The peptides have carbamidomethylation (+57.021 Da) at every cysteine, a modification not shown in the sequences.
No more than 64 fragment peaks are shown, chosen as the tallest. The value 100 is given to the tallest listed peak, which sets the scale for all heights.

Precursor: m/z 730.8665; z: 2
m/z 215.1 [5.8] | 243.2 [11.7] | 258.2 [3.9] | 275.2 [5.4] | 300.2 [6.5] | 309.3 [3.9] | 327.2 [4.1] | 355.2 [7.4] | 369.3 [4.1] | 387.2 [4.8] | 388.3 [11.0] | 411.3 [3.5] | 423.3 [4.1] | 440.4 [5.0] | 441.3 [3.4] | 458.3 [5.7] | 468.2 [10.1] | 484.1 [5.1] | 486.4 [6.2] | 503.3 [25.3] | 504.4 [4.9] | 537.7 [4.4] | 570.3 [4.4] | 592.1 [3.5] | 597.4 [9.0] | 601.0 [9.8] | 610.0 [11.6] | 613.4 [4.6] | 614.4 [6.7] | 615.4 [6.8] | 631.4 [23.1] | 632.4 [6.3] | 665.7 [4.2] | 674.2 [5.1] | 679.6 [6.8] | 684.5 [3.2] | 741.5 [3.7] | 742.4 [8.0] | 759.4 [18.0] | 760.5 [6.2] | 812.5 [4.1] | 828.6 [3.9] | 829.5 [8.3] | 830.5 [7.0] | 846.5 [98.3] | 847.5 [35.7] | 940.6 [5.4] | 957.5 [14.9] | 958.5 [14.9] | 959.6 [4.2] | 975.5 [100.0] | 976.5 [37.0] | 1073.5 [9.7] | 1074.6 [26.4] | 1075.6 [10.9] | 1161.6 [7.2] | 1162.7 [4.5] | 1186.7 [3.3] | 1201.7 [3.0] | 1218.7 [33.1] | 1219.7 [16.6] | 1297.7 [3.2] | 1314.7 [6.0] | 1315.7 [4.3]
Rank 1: LEGSVESQQDLQK, probability 99%
Modifications: none
Molecular formula: C60H101N17O25
Error: +2.0 ppm
Share of listed intensity explained: 90%
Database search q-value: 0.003
Protein match: Protein transporter, outer bacterial membrane secretin (Secretin) family (MXAN_3106, Q1D7R4)
Location: 192-204
Peptide ends: one end was not made by the enzyme
Fragment ions:
m/z 215.1 [5.8] a2 | 243.2 [11.7] b2 | 258.2 [3.9] y2-NH3 | 275.2 [5.4] y2 | 300.2 [6.5] b3 | 309.3 [3.9] n/a | 327.2 [4.1] n/a | 355.2 [7.4] n/a | 369.3 [4.1] b4-H2O | 387.2 [4.8] b4 | 388.3 [11.0] y3 | 411.3 [3.5] n/a | 423.3 [4.1] n/a | 440.4 [5.0] n/a | 441.3 [3.4] n/a | 458.3 [5.7] a5 | 468.2 [10.1] b5-H2O | 484.1 [5.1] n/a | 486.4 [6.2] n/a | 503.3 [25.3] y4 | 504.4 [4.9] y4 iso1 | 537.7 [4.4] n/a | 570.3 [4.4] n/a | 592.1 [3.5] n/a | 597.4 [9.0] b6-H2O | 601.0 [9.8] y11-H2O++ | 610.0 [11.6] y11++ | 613.4 [4.6] y5-H2O | 614.4 [6.7] y5-NH3 | 615.4 [6.8] b6 | 631.4 [23.1] y5 | 632.4 [6.3] y5 iso1 | 665.7 [4.2] n/a | 674.2 [5.1] n/a | 679.6 [6.8] n/a | 684.5 [3.2] b7-H2O | 741.5 [3.7] y6-H2O | 742.4 [8.0] y6-NH3 | 759.4 [18.0] y6 | 760.5 [6.2] y6 iso1 | 812.5 [4.1] b8-H2O | 828.6 [3.9] y7-H2O | 829.5 [8.3] y7-NH3 | 830.5 [7.0] n/a | 846.5 [98.3] y7 | 847.5 [35.7] y7 iso1 | 940.6 [5.4] b9-H2O | 957.5 [14.9] y8-H2O | 958.5 [14.9] b9 | 959.6 [4.2] b9 iso1 | 975.5 [100.0] y8 | 976.5 [37.0] y8 iso1 | 1073.5 [9.7] b10 | 1074.6 [26.4] y9 | 1075.6 [10.9] y9 iso1 | 1161.6 [7.2] y10 | 1162.7 [4.5] y10 iso1 | 1186.7 [3.3] b11 | 1201.7 [3.0] y11-NH3 | 1218.7 [33.1] y11 | 1219.7 [16.6] y11 iso1 | 1297.7 [3.2] b12-NH3 | 1314.7 [6.0] b12 | 1315.7 [4.3] b12 iso1

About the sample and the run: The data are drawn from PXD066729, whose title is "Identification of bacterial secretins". The sample: organism: Myxococcus xanthus; strain: DK1622; material: cell envelope. Protein cleavage by trypsin. The measurements used LTQ Orbitrap Elite as the mass spectrometer and CID for fragmentation. Fragment tolerance: 0.5 m/z.